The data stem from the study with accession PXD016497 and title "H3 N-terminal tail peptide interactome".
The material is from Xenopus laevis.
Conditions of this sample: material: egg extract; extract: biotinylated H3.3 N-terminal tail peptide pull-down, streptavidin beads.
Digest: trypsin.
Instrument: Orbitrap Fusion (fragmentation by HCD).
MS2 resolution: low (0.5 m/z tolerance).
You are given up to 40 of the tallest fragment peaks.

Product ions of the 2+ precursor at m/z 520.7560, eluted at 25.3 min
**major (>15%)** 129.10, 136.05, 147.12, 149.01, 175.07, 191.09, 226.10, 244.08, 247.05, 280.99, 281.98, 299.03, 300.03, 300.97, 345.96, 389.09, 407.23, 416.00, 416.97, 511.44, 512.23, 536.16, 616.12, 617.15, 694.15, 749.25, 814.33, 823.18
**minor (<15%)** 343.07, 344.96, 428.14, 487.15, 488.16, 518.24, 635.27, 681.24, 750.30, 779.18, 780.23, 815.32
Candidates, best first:
1. QYNVEYPK: high
PTMs: none
Chemical formula: C48H69N11O15
Calculated monoisotopic mass: 1039.4975 Da
Precursor error: -0.0 ppm
Share of listed intensity explained: 46%
From protein: Glutathione S-transferase 3, mitochondrial (mgst3.L, Q5PQ49)
Residues: 35-42
Organism: Xenopus laevis
Observed mass: 1039.497 Da
Order not shown by the fragments: Q1-Y2
Peak assignments: 129.10 y1-H2O | 136.05 imm Y | 147.12 y1 | 226.10 y2-H2O | 244.08 y2 | 389.09 b3-NH3 or y3-H2O | 407.23 y3 | 487.15 b4-H2O | 488.16 b4-NH3 | 511.44 p-H2O 2+ | 518.24 y4-H2O | 536.16 y4 | 616.12 b5-H2O | 635.27 y5 | 749.25 y6 | 750.30 y6 M+1 | 779.18 b6-H2O